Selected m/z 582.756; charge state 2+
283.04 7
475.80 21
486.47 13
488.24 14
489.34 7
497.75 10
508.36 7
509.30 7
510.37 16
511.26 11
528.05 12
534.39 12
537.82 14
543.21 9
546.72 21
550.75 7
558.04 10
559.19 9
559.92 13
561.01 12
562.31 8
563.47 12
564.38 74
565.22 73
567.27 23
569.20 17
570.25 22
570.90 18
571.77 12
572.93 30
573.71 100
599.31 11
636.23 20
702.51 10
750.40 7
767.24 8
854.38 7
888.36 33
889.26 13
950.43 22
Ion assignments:
ion	m/z
y4	488.24
y6 +DV	702.51
y8 +AD	888.36
y9++ +E	509.30
y5-H2O	569.20
y5-NH3	570.25
precursor-H2O++	573.71
Call: FEADDVPDEK, high, 99%
Modified residues: none; Elemental formula: C50H73N11O21; Matched intensity: 27%; Protein's organism: Ceratopteris richardii; Order not fixed by the main ion series: A3-D4, D5-V6, P7-K10

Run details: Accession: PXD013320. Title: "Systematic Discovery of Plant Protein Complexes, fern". Derived from Ceratopteris richardii. Sample conditions: run type: fraction series; material: frond extract; extract: native extract, size exclusion chromatography. Digested with trypsin. Instrument of acquisition: Orbitrap Fusion. Fragment m/z values are accurate only to about 0.5.